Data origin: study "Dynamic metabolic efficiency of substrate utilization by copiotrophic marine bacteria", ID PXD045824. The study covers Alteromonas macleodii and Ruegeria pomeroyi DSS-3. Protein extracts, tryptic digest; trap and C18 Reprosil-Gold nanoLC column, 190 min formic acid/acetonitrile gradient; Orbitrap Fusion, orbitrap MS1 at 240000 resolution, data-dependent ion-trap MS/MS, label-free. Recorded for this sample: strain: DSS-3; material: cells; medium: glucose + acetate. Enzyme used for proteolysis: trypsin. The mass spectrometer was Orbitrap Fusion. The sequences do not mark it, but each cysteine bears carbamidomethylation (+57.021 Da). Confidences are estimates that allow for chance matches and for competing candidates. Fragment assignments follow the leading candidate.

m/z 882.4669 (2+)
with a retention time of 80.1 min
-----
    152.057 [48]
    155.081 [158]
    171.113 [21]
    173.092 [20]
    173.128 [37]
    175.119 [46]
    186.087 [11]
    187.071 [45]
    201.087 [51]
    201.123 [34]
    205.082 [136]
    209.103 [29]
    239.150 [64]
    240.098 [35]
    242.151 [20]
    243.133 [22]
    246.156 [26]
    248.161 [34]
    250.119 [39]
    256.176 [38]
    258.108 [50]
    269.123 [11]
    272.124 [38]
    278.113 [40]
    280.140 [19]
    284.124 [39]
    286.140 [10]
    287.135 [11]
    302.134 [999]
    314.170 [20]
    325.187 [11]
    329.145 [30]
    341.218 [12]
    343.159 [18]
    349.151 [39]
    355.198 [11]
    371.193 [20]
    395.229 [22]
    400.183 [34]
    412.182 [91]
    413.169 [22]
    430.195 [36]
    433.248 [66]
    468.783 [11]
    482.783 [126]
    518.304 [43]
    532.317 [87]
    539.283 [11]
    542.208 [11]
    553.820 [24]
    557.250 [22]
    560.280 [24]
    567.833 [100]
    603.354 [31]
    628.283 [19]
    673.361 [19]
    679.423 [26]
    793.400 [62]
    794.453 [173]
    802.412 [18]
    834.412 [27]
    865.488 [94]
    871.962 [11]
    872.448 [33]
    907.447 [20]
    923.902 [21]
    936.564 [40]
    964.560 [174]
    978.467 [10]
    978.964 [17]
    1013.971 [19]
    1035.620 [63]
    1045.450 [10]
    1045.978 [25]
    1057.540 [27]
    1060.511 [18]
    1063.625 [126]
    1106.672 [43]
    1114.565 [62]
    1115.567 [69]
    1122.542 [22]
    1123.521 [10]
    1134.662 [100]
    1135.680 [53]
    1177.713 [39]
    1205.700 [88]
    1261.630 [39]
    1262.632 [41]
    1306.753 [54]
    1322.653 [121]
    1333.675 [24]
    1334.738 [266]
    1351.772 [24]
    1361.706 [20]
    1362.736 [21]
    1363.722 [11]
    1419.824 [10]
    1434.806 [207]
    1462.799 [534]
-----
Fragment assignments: y2+ +GE 205.082; y3+ +P 302.134; y4+ +Q 430.195; b2+ +VR 256.176; b7+ 679.423; b8+ +D 794.453; b9+ +A 865.488; b9++ 433.248; b10+ +V 964.560; b10++ 482.783; b11+ +V 1063.625; b11++ 532.317; b12+ +A 1134.662; b12++ 567.833; b13+ +A 1205.700; b13++ 603.354; b14+ +E 1334.738; b15+ +Q 1462.799; y2-H2O+ 187.071; y3-H2O+ 284.124; y4-H2O+ 412.182; y4-NH3+ 413.169; y5-NH3+ 542.208; b2-NH3+ 239.150; a10+ 936.564; a12+ 1106.672; a14+ 1306.753; a15+ 1434.806; PG internal 155.081; VA internal 171.113; AE-CO internal 173.092; AE internal 201.087; EQ-H2O internal 240.098; VAA internal 242.151; EQ internal 258.108; AAE internal 272.124; AVD internal 286.140; PGVA internal 325.187; AEQ internal 329.145; AVVA internal 341.218; VAAE internal 371.193; AAEQ internal 400.183; PGVAVD internal 539.283
Likeliest peptide: VRPGVAVDAVVAAEQPGE
Confidence in the match: almost certain, 99%
Molecular formula: C76H126N22O26 | Error: -1.2 ppm | Share of listed intensity explained: 73% | Cleavages seen: 11 of 17 | Neutral mass: 1762.919 Da | Residues whose order the peaks leave open: V1-R2, P3-V7, G17-E18